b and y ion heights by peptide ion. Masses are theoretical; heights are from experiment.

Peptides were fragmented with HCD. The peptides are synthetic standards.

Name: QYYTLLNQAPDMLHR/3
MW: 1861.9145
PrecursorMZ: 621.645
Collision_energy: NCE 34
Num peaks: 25
175.119 133 y1
278.655 5 y4++
292.129 39 b2
312.178 67 y2
384.695 153 y6++
420.213 17 y7++
425.262 49 y3
455.193 39 b3
484.243 6 y8++
541.264 22 y9++
556.240 22 b4
556.302 271 y4
597.806 7 y10++
654.348 5 y11++
669.324 66 b5
671.329 133 y5
768.382 999 y6
782.408 37 b6
786.404 4 y13++
839.419 266 y7
896.451 11 b7
967.478 67 y8
1081.521 103 y9
1194.605 33 y10
1307.689 6 y11

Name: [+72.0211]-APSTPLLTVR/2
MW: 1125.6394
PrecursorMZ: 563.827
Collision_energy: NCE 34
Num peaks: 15
144.066 21 b1
175.119 92 y1
241.118 55 b2
274.187 22 y2
328.150 11 b3
349.732 115 y6++
375.235 64 y3
400.255 35 y7++
488.319 117 y4
492.298 63 y9++
601.403 84 y5
698.456 999 y6
799.504 178 y7
886.536 334 y8
983.588 65 y9

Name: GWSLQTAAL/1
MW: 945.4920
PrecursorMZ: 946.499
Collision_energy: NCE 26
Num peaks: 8
244.108 214 b2
331.140 398 b3
444.224 245 b4
503.282 387 y5
572.283 408 b5
673.330 377 b6
744.367 938 b7
815.405 999 b8

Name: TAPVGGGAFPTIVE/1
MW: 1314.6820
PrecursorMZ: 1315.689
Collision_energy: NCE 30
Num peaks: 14
148.060 20 y1
247.129 50 y2
270.145 60 b3
360.213 40 y3
369.213 50 b4
426.235 30 b5
461.261 40 y4
558.313 999 y5
611.315 340 b8
705.382 250 y6
758.383 440 b9
956.484 50 b11
1069.568 50 b12
1143.604 160 y12

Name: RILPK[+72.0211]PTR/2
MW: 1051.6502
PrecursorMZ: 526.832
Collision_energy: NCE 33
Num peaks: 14
175.119 999 y1
270.192 70 b2
335.698 128 y5++
340.726 80 b5++
373.219 110 y3
383.277 363 b3
389.253 24 b6++
392.240 66 y6++
480.329 73 b4
670.388 762 y5
680.445 919 b5
783.472 538 y6
878.546 368 b7
896.556 894 y7

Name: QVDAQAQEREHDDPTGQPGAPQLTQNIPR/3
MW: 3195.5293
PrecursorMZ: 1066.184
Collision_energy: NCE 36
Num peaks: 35
175.119 80 y1
228.134 100 b2
272.172 320 y2
343.161 100 b3
385.256 90 y3
414.198 90 b4
499.299 70 y4
533.804 140 y9++
542.257 30 b5
613.294 30 b6
627.357 90 y5
646.359 30 y12++
704.316 20 b12++
728.405 250 y6
761.829 70 b13++
841.489 240 y7
889.390 100 b16++
953.420 30 b17++
969.548 100 y8
1026.496 30 b9
1066.600 999 y9
1137.637 80 y10
1155.539 40 b10
1164.078 20 y21++
1194.659 180 y11
1291.712 979 y12
1328.147 30 y24++
1407.625 100 b12
1419.770 20 y13
1427.695 20 y26++
1476.792 90 y14
1522.652 140 b13
1577.839 30 y15
1674.892 160 y16
1789.919 20 y17

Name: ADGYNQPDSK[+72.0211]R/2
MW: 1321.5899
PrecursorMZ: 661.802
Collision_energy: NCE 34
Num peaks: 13
175.119 318 y1
187.071 83 b2
244.093 133 b3
375.235 15 y2
462.267 235 y3
521.199 21 b5
577.294 53 y4
649.258 24 b6
674.347 999 y5
802.405 164 y6
916.448 277 y7
1079.512 25 y8
1136.533 36 y9

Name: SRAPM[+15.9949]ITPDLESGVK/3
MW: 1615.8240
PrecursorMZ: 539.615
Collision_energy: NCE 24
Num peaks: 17
206.619 20 b4++
280.136 140 b5++
315.178 10 b3
336.679 90 b6++
387.202 999 b7++
390.235 20 y4
422.724 350 y8++
473.248 70 y9++
519.277 20 y5
559.266 190 b5
632.361 40 y6
672.350 150 b6
747.388 30 y7
773.397 120 b7
844.441 999 y8
945.489 50 y9
1058.573 10 y10

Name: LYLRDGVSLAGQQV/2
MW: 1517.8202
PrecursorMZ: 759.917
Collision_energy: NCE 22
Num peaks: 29
246.145 639 y2
277.155 120 b2
374.203 90 y3
390.239 40 b3
431.225 340 y4
502.262 360 y5
509.290 30 b9++
544.809 100 b10++
546.340 100 b4
573.319 50 b11++
615.346 120 y6
621.844 140 y12++
637.349 320 b12++
661.367 60 b5
701.378 999 b13++
702.378 320 y7
703.375 110 y13++
718.388 30 b6
801.446 10 y8
817.457 519 b7
858.468 40 y9
904.489 170 b8
973.495 40 y10
1017.573 519 b9
1088.610 729 b10
1129.596 60 y11
1145.631 190 b11
1242.680 70 y12
1273.690 500 b12

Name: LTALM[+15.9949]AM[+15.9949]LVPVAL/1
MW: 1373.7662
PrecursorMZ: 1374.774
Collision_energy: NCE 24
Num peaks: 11
399.260 30 y4
546.296 20 b5
617.333 30 b6
758.448 20 y7
764.368 90 b7
829.485 50 y8
877.452 190 b8
976.521 999 y9
1073.573 20 b10
1172.642 100 b11
1243.679 60 b12

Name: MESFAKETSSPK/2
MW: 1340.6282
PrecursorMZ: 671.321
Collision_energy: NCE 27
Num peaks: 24
147.113 30 y1
244.166 430 y2
261.090 380 b2
331.198 90 y3
348.122 180 b3
418.230 40 y4
424.230 30 y8++
495.191 30 b4
497.764 100 y9++
519.277 120 y5
541.280 999 y10++
566.228 60 b5
605.801 280 y11++
648.320 220 y6
694.323 30 b6
776.415 270 y7
823.365 60 b7
847.452 290 y8
924.413 30 b8
994.520 120 y9
1011.445 20 b9
1081.552 360 y10
1098.477 90 b10
1210.595 70 y11